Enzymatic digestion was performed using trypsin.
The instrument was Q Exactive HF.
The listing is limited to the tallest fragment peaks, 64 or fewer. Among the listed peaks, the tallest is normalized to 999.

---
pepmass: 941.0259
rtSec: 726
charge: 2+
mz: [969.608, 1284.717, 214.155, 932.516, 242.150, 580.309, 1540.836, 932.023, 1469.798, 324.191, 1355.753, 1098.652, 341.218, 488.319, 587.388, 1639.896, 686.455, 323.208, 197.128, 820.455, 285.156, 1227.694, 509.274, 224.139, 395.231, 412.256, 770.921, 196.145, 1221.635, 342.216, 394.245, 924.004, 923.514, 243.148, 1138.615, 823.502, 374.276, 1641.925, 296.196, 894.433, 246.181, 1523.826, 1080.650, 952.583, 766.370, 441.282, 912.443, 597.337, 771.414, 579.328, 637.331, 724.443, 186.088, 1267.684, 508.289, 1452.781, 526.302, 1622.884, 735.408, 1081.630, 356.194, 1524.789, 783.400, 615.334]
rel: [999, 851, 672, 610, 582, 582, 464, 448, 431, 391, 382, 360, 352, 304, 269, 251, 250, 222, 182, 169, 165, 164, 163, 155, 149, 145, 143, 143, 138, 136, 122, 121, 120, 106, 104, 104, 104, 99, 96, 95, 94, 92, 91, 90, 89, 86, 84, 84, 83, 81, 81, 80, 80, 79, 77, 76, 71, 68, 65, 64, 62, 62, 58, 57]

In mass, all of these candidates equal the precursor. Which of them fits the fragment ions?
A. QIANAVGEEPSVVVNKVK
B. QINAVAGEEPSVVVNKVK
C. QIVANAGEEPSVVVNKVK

Answer: C

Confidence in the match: 99%
Assignments: y2 246.181, y3 374.276, y4 488.319, y5 587.388, y6 686.455, y9 969.608, y10 1098.652, y11 1227.694, y12 1284.717, y13 1355.753, y14 1469.798, y14++ 735.408, y15 1540.836, y15++ 770.921, y16 1639.896, y16++ 820.455, b2 242.150, b3 341.218, b4 412.256, b5 526.302, b6 597.337, b8 783.400, b9 912.443, y9-NH3 952.583, y10-H2O 1080.650, y10-NH3 1081.630, y12-NH3 1267.684, y14-NH3 1452.781, y16-NH3 1622.884, b2-H2O 224.139, b3-H2O 323.208, b3-NH3 324.191, b4-H2O 394.245, b4-NH3 395.231, b5-H2O 508.289, b5-NH3 509.274, b6-H2O 579.328, b6-NH3 580.309, b7-NH3 637.331, b8-NH3 766.370, b9-H2O 894.433, a2 214.155, precursor-H2O++ 932.023, precursor-NH3++ 932.516, internal AN 186.088, internal VAN 285.156, internal VNK 342.216, internal VANA 356.194, internal VVNK 441.282